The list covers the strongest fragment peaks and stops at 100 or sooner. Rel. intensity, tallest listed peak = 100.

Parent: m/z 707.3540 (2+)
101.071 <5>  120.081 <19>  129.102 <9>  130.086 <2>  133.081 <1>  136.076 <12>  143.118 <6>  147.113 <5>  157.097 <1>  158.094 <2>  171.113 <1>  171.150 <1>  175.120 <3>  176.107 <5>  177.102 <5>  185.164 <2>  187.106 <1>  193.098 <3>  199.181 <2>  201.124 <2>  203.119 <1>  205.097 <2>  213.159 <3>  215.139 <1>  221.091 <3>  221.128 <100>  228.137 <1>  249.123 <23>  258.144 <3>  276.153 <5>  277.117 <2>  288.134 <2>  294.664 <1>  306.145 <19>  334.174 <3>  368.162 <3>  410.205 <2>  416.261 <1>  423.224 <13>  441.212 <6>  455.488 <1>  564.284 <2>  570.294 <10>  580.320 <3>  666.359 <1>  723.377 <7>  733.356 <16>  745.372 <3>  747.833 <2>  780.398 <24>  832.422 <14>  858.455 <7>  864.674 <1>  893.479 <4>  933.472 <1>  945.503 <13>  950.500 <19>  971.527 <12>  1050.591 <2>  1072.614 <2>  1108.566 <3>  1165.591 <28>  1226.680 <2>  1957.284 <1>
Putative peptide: TFGYLVYFFEK - 0.90
Modified residues: none
Theoretical neutral mass: 1412.7016 Da
Mass error: -5.8 ppm
Intensity explained: 71%
Protein match: Glucose-6-phosphate isomerase (pgi, P80860)
Taxon: Bacillus subtilis
Order taken from the database: T1-F2
Ions assigned: y1 (147.11), y2 (276.15), y3 (423.22), y4 (570.29), y5 (733.36), y6 (832.42), y7 (945.50), y8 (1108.57), y9 (1165.59), b2 (249.12), b3 (306.15), y1-H2O (129.10), y1-NH3 (130.09), y2-H2O (258.14), b3-H2O (288.13), b5-H2O (564.28), a2 (221.13), internal-FG-CO (177.10), internal-LV-CO (185.16), internal-GY-CO (193.10), internal-FG (205.10), internal-LV (213.16), internal-GY (221.09), internal-FE (277.12), internal-GYL (334.17), internal-FGY (368.16), internal-VYF (410.21), imm(F) (120.08), imm(Y) (136.08)

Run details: The sample was sourced from Bacillus subtilis subsp. subtilis str. 168. Sample details: strain: 168. Protease used: trypsin. Note that the instrument was Q Exactive.